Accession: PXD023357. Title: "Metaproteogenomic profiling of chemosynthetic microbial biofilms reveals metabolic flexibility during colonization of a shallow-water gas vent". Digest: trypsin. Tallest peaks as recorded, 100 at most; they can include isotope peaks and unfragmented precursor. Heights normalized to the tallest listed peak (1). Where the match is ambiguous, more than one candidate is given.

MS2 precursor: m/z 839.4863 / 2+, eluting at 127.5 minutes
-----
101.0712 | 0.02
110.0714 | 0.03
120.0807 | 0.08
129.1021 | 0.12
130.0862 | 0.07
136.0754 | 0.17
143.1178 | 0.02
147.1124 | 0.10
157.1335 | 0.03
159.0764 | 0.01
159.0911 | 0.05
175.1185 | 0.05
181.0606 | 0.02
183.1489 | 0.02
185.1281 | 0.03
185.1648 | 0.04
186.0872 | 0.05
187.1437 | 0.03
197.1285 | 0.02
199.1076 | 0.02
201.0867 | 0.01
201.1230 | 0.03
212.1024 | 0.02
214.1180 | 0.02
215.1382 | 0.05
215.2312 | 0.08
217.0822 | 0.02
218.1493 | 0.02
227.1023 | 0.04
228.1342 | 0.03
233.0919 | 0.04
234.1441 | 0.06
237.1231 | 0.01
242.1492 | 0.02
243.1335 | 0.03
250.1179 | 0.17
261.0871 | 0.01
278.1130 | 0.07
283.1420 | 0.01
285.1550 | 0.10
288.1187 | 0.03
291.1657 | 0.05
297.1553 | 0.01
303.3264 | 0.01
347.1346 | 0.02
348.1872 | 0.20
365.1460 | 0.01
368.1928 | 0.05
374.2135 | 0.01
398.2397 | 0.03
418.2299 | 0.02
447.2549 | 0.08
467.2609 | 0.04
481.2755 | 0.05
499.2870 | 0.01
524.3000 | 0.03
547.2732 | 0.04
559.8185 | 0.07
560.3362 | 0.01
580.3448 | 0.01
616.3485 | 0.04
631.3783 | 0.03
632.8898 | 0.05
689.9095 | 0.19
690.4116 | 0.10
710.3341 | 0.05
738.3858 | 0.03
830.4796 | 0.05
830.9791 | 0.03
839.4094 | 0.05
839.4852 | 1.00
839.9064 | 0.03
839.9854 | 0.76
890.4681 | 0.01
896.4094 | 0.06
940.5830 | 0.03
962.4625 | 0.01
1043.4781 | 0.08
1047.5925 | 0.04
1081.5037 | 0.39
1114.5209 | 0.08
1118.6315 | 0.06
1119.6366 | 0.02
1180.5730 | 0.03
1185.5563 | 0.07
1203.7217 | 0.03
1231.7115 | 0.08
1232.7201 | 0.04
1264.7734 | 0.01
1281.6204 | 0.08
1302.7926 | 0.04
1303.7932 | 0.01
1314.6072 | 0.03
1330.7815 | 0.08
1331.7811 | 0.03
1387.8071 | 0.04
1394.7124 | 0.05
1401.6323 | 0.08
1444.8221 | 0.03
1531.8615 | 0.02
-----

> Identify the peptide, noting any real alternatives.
{"ALDNPARPLVALVGGSK": 0.99}

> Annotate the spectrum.
129.10 (y1-H2O+), 130.09 (y1-NH3+), 147.11 (y1+), 157.13 (a2+), 185.13 (b2+), 214.12 (internal VGG), 234.14 (y2+), 283.14 (internal NPA), 291.17 (y3+), 348.19 (y4+), 447.25 (y5+), 524.30 (b10++), 559.82 (b11++), 560.34 (y6+), 631.38 (y7+), 632.89 (y13++), 689.91 (y14++), 690.41 (y14++ iso1), 738.39 (b7+), 830.48 (precursor-H2O++), 830.98 (precursor-H2O++ iso1), 839.49 (precursor++), 839.99 (precursor++ iso1), 940.58 (y10+), 1047.59 (b10+), 1118.63 (b11+), 1119.64 (b11+ iso1), 1203.72 (a12+), 1231.71 (b12+), 1232.72 (b12+ iso1), 1264.77 (y13+), 1302.79 (a13+), 1303.79 (a13+ iso1), 1330.78 (b13+), 1331.78 (b13+ iso1), 1387.81 (b14+), 1444.82 (b15+), 1531.86 (b16+)
Further peaks fit a co-eluting peptide: NYSEAAFWYEEAAK, 2+, precursor 839.87. Ions: 218.15 (y2+), 278.11 (b2+), 365.15 (b3+), 418.23 (y4+), 547.27 (y5+), 710.33 (y6+), 896.41 (y7+), 1043.48 (y8+), 1114.52 (y9+), 1185.56 (y10+), 1401.63 (y12+)